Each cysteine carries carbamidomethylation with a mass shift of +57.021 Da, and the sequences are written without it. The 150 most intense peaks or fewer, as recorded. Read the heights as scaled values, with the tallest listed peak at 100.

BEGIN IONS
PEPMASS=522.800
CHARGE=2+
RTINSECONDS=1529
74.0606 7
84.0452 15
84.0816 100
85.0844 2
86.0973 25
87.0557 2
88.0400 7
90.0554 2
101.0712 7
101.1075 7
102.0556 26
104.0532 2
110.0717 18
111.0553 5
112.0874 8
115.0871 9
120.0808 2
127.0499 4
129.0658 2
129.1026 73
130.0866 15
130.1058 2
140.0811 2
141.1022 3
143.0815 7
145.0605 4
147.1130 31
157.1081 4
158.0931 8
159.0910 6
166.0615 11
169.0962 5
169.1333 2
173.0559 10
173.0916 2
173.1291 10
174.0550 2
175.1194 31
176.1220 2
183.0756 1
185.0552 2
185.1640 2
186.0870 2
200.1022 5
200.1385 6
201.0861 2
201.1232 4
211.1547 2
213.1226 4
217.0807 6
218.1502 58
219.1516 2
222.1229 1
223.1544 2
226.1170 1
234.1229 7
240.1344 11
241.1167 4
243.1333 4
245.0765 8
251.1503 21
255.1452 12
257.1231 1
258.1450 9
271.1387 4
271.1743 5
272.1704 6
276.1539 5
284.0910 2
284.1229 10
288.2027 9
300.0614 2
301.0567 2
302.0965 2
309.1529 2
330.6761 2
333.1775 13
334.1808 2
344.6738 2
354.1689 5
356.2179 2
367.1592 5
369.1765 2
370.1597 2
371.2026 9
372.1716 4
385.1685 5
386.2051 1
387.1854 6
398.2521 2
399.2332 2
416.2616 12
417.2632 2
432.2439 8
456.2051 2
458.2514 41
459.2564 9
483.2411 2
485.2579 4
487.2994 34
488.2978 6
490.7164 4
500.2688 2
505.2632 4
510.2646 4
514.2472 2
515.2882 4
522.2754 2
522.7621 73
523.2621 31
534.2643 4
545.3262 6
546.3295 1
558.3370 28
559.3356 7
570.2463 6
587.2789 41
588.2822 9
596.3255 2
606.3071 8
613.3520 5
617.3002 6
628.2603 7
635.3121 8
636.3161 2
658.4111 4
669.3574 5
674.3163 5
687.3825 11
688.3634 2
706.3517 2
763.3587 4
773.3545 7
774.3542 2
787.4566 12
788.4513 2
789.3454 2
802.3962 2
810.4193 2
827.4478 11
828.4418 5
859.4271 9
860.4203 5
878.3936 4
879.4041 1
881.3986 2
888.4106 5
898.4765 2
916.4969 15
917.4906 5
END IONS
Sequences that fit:
1. KEELLVDAK 0.99
Modified residues: none
Elemental formula: C46H81N11O16
Theoretical neutral mass: 1043.5863 Da
Protein's organism: Paracoccus denitrificans
Precursor neutral mass: 1043.585 Da
Stretches of unproven order: none
Peak assignments: y(1) at 147.1130; y(2) at 218.1502; y(3) at 333.1775; y(4) at 432.2439; y(5) at 545.3262; y(6) at 658.4111; y(7) at 787.4566; y(8) at 916.4969; b(2) at 258.1450; b(3) at 387.1854; b(4) at 500.2688; b(5) at 613.3520; b(7) at 827.4478; b(8) at 898.4765; y(1)-H2O at 129.1026; y(1)-NH3 at 130.0866; y(2)-H2O at 200.1385; y(2)-NH3 at 201.1232; b(2)-H2O at 240.1344; b(2)-NH3 at 241.1167; b(3)-H2O at 369.1765; b(3)-NH3 at 370.1597; b(4)-NH3 at 483.2411; b(5)-NH3 at 596.3255; b(7)-NH3 at 810.4193; a(1) at 101.1075; internal ELL at 356.2179; internal EELL at 485.2579; immonium E-H2O at 84.0452; immonium K-NH3 at 84.0816; immonium L/I at 86.0973; immonium D at 88.0400; immonium E at 102.0556; immonium K-NH3 M+1 at 85.0844; y(1)-H2O M+1 at 130.1058; y(2) M+1 at 219.1516; y(3) M+1 at 334.1808; y(5) M+1 at 546.3295

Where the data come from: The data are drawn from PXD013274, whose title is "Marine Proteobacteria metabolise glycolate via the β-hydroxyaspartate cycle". Source organism: Paracoccus denitrificans PD1222. Sample conditions: strain: PD1222; material: cells; time: mid-exponential phase; extract: SDS lysate, tryptic peptides (SP3). Proteolysis: trypsin. MS used: Q Exactive.